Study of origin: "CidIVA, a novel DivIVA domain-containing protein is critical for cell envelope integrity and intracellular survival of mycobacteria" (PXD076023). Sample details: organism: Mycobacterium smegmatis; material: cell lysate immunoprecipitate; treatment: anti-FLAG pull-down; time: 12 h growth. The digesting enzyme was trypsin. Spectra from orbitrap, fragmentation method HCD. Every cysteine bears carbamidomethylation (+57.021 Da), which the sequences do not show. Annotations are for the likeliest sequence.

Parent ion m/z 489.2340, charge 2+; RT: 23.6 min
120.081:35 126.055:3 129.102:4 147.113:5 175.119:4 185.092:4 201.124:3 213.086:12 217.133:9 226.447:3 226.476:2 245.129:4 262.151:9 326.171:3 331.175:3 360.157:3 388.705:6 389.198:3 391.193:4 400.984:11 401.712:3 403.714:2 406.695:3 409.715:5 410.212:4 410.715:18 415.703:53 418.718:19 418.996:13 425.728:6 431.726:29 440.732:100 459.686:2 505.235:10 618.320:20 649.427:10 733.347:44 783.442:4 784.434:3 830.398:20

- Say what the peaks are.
  175.119 [y(1) +R] | 262.151 [y(2) +S] | 391.193 [y(3) +E] | 505.235 [y(4) +N] | 618.320 [y(5) +L] | 733.347 [y(6) +D] | 830.398 [y(7) +P] | 415.703 [y(7)++] | 245.129 [b(2) +FP] | 360.157 [b(3) +D] | 406.695 [y(7)-H2O++] | 217.133 [a(2)] | 185.092 [internal-PD-CO] | 213.086 [internal-PD] | 326.171 [internal-PDL] | 120.081 [Imm-F]

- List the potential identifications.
  FPDLNESR
Estimated confidence: high, 90%
Also possible: none in contention

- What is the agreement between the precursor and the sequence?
  theoretical_mz=489.2380; error=-8.1 ppm.

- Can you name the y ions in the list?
  y1, y2, y3, y4, y5, y6 and y7.

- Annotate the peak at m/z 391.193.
  Peak at m/z 391.193, assigned y(3): the last 3 residues (ESR), charge 1+.

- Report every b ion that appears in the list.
  b2 and b3.